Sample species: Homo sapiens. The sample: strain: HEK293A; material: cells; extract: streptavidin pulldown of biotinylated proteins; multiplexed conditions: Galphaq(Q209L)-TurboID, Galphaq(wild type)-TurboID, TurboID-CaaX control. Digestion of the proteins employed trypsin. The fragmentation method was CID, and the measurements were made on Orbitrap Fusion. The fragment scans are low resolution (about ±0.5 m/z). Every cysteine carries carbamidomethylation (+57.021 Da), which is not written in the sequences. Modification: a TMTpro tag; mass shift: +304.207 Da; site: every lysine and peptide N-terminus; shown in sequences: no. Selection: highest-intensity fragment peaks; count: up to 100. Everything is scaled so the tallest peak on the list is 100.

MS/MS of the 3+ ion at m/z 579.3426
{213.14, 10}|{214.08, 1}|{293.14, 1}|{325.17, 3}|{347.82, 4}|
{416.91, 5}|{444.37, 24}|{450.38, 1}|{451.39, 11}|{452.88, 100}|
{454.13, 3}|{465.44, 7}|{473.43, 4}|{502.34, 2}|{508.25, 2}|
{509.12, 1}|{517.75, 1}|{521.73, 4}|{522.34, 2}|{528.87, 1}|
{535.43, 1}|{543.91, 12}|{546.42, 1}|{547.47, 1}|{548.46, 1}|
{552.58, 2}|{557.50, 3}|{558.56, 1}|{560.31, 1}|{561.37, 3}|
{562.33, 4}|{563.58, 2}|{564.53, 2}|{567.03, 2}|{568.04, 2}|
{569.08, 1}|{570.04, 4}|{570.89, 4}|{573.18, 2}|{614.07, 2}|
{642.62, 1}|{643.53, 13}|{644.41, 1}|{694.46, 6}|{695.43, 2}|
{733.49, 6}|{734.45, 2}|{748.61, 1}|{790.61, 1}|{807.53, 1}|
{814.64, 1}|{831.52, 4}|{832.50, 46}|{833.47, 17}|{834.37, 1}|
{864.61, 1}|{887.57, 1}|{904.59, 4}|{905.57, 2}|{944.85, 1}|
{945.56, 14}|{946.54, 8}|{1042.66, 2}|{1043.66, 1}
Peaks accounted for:
  347.82 y3 2+
  416.91 b5 2+
  451.39 y1
  452.88 y5 2+
  465.44 b6 2+
  502.34 y6 2+
  562.33 y2-H2O
  567.03 y7 2+
  570.04 b8-H2O 2+
  643.53 b9 2+
  694.46 y3
  695.43 y3 M+1
  733.49 b4
  734.45 b4 M+1
  832.50 b5
  833.47 b5 M+1
  904.59 y5
  905.57 y5 M+1
  1042.66 b7
  1043.66 b7 M+1
Best match: ELGEVPINEK
Chance of being right: 0.99
Modified residues: only the fixed ones
Precursor error: +2.7 ppm
Protein: High affinity cAMP-specific and IBMX-insensitive 3',5'-cyclic phosphodiesterase 8A (PDE8A, O60658)
Measured neutral mass: 1735.006 Da
Stretches of unproven order: E1-G3, N8-E9